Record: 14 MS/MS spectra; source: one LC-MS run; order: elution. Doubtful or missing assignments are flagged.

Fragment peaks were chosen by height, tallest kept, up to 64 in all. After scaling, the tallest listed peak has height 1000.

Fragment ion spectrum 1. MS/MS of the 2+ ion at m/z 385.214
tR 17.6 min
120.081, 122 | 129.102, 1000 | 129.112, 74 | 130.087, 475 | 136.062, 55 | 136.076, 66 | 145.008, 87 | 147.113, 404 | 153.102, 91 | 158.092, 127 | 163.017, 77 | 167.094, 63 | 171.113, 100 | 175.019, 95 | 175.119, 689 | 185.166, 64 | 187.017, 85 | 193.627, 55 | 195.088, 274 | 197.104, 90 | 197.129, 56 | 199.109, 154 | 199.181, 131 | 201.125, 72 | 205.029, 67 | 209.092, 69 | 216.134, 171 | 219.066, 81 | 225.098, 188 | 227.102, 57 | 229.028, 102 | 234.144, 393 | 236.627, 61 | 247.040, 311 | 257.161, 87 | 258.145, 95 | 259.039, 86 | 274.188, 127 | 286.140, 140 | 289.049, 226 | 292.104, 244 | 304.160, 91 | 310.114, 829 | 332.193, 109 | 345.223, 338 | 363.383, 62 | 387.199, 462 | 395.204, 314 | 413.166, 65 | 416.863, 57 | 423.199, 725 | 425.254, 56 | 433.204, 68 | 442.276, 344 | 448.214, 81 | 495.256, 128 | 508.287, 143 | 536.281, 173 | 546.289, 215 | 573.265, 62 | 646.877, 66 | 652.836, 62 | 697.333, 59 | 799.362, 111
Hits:
* HGDLISK [90%]
Calculated monoisotopic mass: 768.4130 Da
Protein: Guanylate kinase (gmk, B4EZA2)
Peak assignments:
mz,ion
129.102,y1-H2O
130.087,y1-NH3
147.113,y1
167.094,a2
195.088,b2
216.134,y2-H2O
234.144,y2
286.140,internal GDL
292.104,b3-H2O
310.114,b3
395.204,a4
423.199,b4
508.287,a5
536.281,b5

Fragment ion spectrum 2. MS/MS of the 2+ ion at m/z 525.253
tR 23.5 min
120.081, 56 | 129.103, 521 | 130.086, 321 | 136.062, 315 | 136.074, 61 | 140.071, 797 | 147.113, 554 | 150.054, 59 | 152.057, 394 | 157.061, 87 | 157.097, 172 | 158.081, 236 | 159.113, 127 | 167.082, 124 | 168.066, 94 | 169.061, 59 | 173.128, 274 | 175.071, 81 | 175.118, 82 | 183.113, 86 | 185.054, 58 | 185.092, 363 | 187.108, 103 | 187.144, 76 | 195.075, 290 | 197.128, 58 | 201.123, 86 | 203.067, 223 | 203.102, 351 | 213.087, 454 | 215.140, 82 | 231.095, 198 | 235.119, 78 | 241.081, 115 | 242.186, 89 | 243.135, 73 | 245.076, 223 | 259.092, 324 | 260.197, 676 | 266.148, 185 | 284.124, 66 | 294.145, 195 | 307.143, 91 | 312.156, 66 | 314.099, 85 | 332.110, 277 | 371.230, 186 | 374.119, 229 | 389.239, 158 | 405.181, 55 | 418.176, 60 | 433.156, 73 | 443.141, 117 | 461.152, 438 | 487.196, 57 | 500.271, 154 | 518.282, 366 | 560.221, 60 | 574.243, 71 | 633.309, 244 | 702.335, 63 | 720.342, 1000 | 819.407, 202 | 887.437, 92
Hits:
* ETVSDEELK [99%]
Calculated monoisotopic mass: 1048.4924 Da
Protein: Periplasmic chaperone PpiD (ppiD, B4EU57)
Peak assignments:
mz,ion
129.103,y1-H2O
130.086,y1-NH3
147.113,y1
203.102,a2
213.087,b2-H2O
231.095,b2
242.186,y2-H2O
260.197,y2
312.156,b3-H2O
314.099,internal SDE-H2O
332.110,internal SDE
371.230,y3-H2O
374.119,internal DEE
389.239,y3
461.152,internal SDEE
500.271,y4-H2O
518.282,y4
633.309,y5
702.335,y6-H2O
720.342,y6
819.407,y7

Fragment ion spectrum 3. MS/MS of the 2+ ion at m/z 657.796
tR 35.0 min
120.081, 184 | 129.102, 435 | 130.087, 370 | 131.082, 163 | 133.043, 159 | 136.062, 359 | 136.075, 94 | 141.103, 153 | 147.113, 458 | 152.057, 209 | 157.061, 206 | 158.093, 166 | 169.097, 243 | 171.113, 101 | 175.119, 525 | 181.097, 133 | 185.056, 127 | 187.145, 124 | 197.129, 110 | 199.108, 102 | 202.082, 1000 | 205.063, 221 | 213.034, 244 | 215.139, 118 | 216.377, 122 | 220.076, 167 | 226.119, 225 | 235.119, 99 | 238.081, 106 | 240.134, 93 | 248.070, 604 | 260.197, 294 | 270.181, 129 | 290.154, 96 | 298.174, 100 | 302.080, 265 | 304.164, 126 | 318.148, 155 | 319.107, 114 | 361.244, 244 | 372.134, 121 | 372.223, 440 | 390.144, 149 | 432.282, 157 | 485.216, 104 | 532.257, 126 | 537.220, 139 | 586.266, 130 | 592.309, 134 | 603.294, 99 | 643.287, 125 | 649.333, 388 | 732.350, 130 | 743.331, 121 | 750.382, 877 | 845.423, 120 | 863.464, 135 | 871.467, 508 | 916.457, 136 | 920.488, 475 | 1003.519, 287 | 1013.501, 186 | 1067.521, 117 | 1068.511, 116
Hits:
* SC(cam)M(ox)GLTGC(cam)ATIK [99%]
Calculated monoisotopic mass: 1313.5778 Da
Protein: Inosine-5'-monophosphate dehydrogenase (guaB, B4EY60)
Peak assignments:
mz,ion
129.102,y1-H2O
130.087,y1-NH3
133.043,imm. C(cam)
147.113,y1
220.076,a2
248.070,b2
260.197,y2
318.148,internal M(ox)GL
319.107,internal TGC(cam)
361.244,y3
390.144,internal TGC(cam)A
432.282,y4
592.309,y5
649.333,y6
750.382,y7
863.464,y8
920.488,y9
1003.519,y10-CH4SO
1067.521,y10
Apparently also in the isolation window: SNVPALEAC(cam)PQK (2+, m/z 657.33): b2 202.082, y3 372.223, y4 532.257, y5 603.294, y7 845.423, y8 916.457

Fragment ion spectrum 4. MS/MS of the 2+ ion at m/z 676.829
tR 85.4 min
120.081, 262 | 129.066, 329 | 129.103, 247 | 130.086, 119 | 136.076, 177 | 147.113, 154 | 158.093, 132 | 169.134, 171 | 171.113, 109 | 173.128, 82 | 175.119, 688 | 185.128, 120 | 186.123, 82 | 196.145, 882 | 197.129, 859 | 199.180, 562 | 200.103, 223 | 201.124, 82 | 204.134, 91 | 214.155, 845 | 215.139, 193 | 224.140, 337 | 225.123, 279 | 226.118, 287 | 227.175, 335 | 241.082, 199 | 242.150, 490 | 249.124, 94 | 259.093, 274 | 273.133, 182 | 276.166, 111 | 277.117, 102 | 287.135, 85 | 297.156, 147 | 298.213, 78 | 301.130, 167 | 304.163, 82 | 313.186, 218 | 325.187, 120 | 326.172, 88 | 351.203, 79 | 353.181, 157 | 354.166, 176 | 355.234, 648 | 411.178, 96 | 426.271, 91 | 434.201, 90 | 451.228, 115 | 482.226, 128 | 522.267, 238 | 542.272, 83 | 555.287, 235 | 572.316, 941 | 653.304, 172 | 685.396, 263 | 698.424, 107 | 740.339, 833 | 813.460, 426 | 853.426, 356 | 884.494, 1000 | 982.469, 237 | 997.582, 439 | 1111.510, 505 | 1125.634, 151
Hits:
* QIEEISMAFER [99%]
Calculated monoisotopic mass: 1351.6442 Da
Protein: Fructose-bisphosphate aldolase class 1 (fbaB, B4EYA6)
Peak assignments:
mz,ion
120.081,imm. F
158.093,y1-NH3
175.119,y1
214.155,a2
224.140,b2-H2O
225.123,b2-NH3
242.150,b2
287.135,y2-NH3
304.163,y2
353.181,b3-H2O
354.166,b3-NH3
434.201,y3-NH3
451.228,y3
482.226,b4-H2O
522.267,y4
653.304,y5
740.339,y6
853.426,y7
982.469,y8
1111.510,y9
Apparently also in the isolation window: LLQIAQLPQATR (2+, m/z 676.41): b2 227.175, y2 276.166, b3 355.234, y5 572.316, y6 685.396, y7 813.460, y8 884.494, y9 997.582, y10 1125.634

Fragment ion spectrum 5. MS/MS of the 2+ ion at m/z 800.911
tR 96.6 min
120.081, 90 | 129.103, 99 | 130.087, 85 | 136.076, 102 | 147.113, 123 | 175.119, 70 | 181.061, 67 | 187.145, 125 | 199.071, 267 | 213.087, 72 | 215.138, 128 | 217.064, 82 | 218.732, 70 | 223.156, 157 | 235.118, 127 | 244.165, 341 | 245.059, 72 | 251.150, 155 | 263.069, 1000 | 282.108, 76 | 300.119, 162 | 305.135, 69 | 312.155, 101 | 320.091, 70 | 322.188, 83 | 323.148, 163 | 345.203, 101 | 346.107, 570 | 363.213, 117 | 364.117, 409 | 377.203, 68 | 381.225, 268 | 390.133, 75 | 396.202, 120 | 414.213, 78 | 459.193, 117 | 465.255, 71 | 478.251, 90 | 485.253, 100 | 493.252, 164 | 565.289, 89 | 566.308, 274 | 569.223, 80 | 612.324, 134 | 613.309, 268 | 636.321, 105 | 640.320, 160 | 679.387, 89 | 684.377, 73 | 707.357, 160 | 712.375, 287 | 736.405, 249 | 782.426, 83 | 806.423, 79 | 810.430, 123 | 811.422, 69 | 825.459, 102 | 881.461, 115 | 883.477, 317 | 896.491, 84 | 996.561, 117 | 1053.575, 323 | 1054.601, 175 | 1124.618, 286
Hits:
* M(ox)DTLAGIFGIGQHPK [99%]
Calculated monoisotopic mass: 1599.8079 Da
Protein: Glycine--tRNA ligase beta subunit (glyS, B4EZ95)
Peak assignments:
mz,ion
120.081,imm. F
129.103,y1-H2O
130.087,y1-NH3
147.113,y1
187.145,internal TL-CO
199.071,b2-CH4SO
215.138,internal TL
235.118,internal HP
244.165,y2
245.059,b2-H2O
263.069,b2
300.119,b3-CH4SO
323.148,internal GQH
346.107,b3-H2O
363.213,y3-H2O
364.117,b3
381.225,y3
459.193,b4-H2O
566.308,y5
679.387,y6
736.405,y7
883.477,y8
996.561,y9
1053.575,y10
1124.618,y11

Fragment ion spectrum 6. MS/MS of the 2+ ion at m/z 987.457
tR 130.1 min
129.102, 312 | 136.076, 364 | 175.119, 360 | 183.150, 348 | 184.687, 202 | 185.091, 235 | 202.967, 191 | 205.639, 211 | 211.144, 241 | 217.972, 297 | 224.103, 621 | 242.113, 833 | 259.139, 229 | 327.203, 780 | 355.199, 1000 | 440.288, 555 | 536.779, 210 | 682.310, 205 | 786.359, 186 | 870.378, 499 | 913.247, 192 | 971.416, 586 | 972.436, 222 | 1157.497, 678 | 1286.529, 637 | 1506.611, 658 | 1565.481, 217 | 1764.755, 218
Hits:
* LPSGIGYEWTGMSYQER [99%]
Calculated monoisotopic mass: 1972.8989 Da
Protein: Efflux pump membrane transporter (acrB, B4EU69)
Peak assignments:
mz,ion
136.076,imm. Y
175.119,y1
183.150,a2
185.091,internal PS
211.144,b2
224.103,internal PSG-H2O
242.113,internal PSG
327.203,a4
355.199,b4
682.310,y5
870.378,y7
971.416,y8
1157.497,y9
1286.529,y10
1506.611,y12

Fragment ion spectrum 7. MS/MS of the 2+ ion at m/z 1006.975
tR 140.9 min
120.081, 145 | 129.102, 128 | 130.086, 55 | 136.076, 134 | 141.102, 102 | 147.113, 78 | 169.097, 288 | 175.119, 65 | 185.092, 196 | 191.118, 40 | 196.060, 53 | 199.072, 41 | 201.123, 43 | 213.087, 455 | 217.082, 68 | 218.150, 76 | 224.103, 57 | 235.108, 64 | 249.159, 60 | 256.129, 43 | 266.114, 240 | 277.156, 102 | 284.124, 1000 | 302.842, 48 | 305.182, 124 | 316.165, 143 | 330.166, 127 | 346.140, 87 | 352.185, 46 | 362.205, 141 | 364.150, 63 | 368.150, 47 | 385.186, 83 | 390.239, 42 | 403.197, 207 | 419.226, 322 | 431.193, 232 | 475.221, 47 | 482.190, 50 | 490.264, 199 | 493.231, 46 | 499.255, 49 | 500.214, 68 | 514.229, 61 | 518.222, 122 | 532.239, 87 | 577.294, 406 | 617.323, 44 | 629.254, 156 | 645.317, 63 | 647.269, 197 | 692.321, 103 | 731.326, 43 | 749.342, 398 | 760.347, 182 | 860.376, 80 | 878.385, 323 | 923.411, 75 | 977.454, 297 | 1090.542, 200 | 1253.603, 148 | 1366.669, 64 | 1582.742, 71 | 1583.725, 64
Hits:
* DPAFSELYLVEGDSAGGSAK [99%]
Calculated monoisotopic mass: 2011.9375 Da
Protein: DNA gyrase subunit B (gyrB, B4F0U8)
Peak assignments:
mz,ion
120.081,imm. F
129.102,y1-H2O
130.086,y1-NH3
136.076,imm. Y
141.102,internal PA-CO
147.113,y1
169.097,internal PA
185.092,a2
199.072,internal SE-H2O
201.123,y2-NH3
213.087,b2
217.082,internal SE
218.150,y2
235.108,internal FS
249.159,internal LY-CO
256.129,a3
266.114,b3-H2O
277.156,internal LY
284.124,b3
305.182,y3
316.165,internal PAF
330.166,internal SEL
346.140,internal FSE-H2O
362.205,y4
364.150,internal FSE
390.239,internal LYL
403.197,a4
419.226,y5
431.193,b4
490.264,y6
493.231,internal SELY
500.214,b5-H2O
518.222,b5
532.239,internal PAFSE
577.294,y7
629.254,b6-H2O
647.269,b6
692.321,y8
731.326,y9-H2O
749.342,y9
760.347,b7
860.376,y10-H2O
878.385,y10
923.411,b8
977.454,y11
1090.542,y12
1253.603,y13

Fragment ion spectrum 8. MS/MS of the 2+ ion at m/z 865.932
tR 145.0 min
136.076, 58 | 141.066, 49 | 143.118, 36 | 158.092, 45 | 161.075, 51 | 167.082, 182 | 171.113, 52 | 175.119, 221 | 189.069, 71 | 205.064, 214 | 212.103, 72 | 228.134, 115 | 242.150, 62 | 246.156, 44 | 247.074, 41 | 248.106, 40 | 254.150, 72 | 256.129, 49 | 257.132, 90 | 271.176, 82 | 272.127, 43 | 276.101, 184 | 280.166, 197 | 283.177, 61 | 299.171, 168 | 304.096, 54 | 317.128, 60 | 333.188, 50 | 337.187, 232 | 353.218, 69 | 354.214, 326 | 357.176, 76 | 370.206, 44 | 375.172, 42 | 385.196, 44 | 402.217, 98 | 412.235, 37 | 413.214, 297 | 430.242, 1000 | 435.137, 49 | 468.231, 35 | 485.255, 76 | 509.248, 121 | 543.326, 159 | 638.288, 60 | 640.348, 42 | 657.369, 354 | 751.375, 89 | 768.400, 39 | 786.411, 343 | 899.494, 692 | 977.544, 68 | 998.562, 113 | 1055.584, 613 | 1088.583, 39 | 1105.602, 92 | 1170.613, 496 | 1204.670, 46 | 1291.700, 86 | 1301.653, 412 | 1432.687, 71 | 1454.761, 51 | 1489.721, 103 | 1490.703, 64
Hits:
* AGLGMMDGVLENIPSAR [99%]
Calculated monoisotopic mass: 1729.8491 Da
Protein: Uracil phosphoribosyltransferase (upp, B4EY88)
Peak assignments:
mz,ion
143.118,internal GL-CO
158.092,y1-NH3
161.075,internal GM-CO
171.113,internal GL
175.119,y1
189.069,internal GM
228.134,internal NI
242.150,b3
246.156,y2
247.074,internal MD
256.129,internal PSA
271.176,a4
299.171,b4
304.096,internal MDG
333.188,y3
357.176,internal LEN
412.235,y4-H2O
413.214,y4-NH3
430.242,y4
435.137,internal GMMD
543.326,y5
640.348,y6-NH3
657.369,y6
768.400,y7-H2O
786.411,y7
899.494,y8
998.562,y9
1055.584,y10
1170.613,y11
1301.653,y12
1432.687,y13
1489.721,y14
Apparently also in the isolation window: M(ox)GAYSVQLLLEGYGGR (2+, m/z 865.43): b2 205.064, b3 276.101, y5 509.248, y6 638.288, y7 751.375, y9 977.544, y10 1105.602, y11 1204.670, y12 1291.700, y13 1454.761

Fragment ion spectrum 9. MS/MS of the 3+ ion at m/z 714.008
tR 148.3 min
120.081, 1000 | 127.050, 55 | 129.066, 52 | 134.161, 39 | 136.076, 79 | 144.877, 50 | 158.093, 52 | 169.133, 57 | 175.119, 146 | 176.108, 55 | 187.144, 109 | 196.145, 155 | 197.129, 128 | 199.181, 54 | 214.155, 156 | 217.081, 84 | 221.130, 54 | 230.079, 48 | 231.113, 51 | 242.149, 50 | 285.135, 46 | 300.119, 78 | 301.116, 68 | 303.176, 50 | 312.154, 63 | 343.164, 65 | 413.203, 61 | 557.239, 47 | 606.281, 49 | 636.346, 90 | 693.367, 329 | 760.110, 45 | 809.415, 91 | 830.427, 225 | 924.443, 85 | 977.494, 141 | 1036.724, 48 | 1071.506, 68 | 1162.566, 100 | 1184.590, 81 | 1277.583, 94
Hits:
* GDFTDTIIDNAFHGGYIAGR [90%]
Calculated monoisotopic mass: 2139.0021 Da
Protein: HTH-type transcriptional repressor PurR (purR, B4EWM9)
Peak assignments:
mz,ion
120.081,imm. F
129.066,internal AG
136.076,imm. Y
158.093,y1-NH3
175.119,y1
217.081,internal TD
230.079,internal DN
285.135,internal FH
301.116,internal DNA
303.176,y3
636.346,y6
693.367,y7
830.427,y8
977.494,y9
1162.566,y11
Apparently also in the isolation window: QIIFDFSTLADR (2+, m/z 713.37): b2 242.149, y7 809.415, y8 924.443, y9 1071.506, y10 1184.590

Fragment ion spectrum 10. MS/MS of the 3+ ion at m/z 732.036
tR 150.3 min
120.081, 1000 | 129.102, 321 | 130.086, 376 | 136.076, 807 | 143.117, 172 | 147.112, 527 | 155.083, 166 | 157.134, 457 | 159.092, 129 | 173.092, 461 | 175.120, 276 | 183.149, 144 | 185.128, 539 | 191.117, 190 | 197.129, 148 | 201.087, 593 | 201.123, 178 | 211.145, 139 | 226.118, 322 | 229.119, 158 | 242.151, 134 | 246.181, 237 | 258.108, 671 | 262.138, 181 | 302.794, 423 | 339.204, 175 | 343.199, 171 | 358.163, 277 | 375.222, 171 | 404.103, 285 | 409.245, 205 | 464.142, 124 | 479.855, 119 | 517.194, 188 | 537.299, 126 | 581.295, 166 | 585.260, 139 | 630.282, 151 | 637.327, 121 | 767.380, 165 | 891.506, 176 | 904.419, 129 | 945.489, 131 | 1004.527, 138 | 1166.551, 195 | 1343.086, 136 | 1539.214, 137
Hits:
* AEGLFAYPQLTVHWYGDVK [90%]
Calculated monoisotopic mass: 2193.0895 Da
Protein: AMP nucleosidase (amn, B4ETV0)
Peak assignments:
mz,ion
120.081,imm. F
129.102,y1-H2O
130.086,y1-NH3
136.076,imm. Y
147.112,y1
159.092,imm. W
173.092,a2
201.087,b2
201.123,internal TV
226.118,internal PQ
242.151,internal QL
246.181,y2
258.108,b3
339.204,internal PQL
343.199,y3-H2O
581.295,y5
767.380,y6
904.419,y7

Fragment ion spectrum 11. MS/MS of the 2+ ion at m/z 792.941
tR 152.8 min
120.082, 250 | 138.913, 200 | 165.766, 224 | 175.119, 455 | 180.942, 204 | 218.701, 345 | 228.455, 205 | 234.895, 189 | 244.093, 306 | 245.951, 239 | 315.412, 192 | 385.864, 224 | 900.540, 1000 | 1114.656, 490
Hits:
* ENNITIPIMVLTAR [90%]
Calculated monoisotopic mass: 1583.8705 Da
Protein: Two-component response regulator (phoP, B4EVF9)
Peak assignments:
mz,ion
175.119,y1
244.093,b2
900.540,y8
1114.656,y10

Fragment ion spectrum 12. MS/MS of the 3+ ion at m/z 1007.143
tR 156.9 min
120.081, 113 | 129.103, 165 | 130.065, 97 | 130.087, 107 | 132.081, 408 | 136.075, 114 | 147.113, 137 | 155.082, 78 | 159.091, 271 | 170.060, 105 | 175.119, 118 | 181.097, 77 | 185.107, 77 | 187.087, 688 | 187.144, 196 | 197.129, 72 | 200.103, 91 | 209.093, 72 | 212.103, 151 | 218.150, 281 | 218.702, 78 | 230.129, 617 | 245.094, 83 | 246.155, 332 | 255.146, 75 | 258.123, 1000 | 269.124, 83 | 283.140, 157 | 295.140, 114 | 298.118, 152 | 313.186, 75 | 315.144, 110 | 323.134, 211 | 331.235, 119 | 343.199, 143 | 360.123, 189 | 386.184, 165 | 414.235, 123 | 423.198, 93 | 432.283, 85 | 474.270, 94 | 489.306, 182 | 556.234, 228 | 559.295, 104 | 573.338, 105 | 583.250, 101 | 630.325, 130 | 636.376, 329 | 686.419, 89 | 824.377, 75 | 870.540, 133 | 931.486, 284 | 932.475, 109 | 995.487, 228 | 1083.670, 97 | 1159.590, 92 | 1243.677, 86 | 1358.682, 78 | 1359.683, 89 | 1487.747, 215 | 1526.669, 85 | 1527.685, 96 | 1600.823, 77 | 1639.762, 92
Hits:
* AWQPGGAGTDFLTEDHLDLPM(ox)DFGTIAK [90%]
Calculated monoisotopic mass: 3018.4069 Da
Protein: NADH-quinone oxidoreductase subunit F (nuoF, B4EZC6)
Peak assignments:
mz,ion
120.081,imm. F
129.103,y1-H2O
130.087,y1-NH3
147.113,y1
159.091,imm. W
212.103,internal PGG
218.150,y2
230.129,a2
258.123,b2
283.140,internal QPG
331.235,y3
343.199,internal GTIA
360.123,internal PM(ox)D
386.184,b3
432.283,y4
489.306,y5
636.376,y6
931.486,y9-CH4SO
995.487,y9

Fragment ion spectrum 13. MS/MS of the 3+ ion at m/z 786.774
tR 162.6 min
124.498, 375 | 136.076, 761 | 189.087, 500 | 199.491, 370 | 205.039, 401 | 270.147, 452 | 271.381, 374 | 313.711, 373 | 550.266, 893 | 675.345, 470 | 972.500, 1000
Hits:
* TSVYQQAIVLALVPVTHDIYK [60%]
Peak assignments:
mz,ion
136.076,imm. Y
189.087,b2
270.147,b3-H2O
550.266,internal PVTHD
675.345,y5
972.500,y8

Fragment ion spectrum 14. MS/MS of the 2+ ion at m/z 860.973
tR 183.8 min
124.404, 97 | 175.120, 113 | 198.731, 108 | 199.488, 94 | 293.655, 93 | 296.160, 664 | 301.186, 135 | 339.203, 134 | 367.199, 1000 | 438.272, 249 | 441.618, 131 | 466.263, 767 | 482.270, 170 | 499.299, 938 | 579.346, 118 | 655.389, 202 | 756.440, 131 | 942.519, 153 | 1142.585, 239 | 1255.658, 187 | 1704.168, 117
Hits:
* (pyro)-QIAAVIAEWTGVPLNR [99%]
Calculated monoisotopic mass: 1719.9308 Da
Protein: Probable ATPase (PMI0740, B4ET52)
Peak assignments:
mz,ion
175.120,y1
296.160,b3
339.203,a4
367.199,b4
438.272,a5
466.263,b5
482.270,y4-NH3
499.299,y4
579.346,b6
655.389,y6
756.440,y7
942.519,y8
1142.585,y10
1255.658,y11

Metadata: Species in the dataset: Candida albicans and Proteus mirabilis HI4320. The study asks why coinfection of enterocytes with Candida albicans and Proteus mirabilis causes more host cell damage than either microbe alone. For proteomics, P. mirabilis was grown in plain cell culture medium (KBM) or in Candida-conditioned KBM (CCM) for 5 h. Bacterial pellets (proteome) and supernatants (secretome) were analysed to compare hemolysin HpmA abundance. Sample details: strain: HI4320; medium: KBM cell culture medium; treatment: none (unconditioned medium); time: 5 h. Enzyme used for proteolysis: trypsin. MS/MS acquired on Q Exactive HF.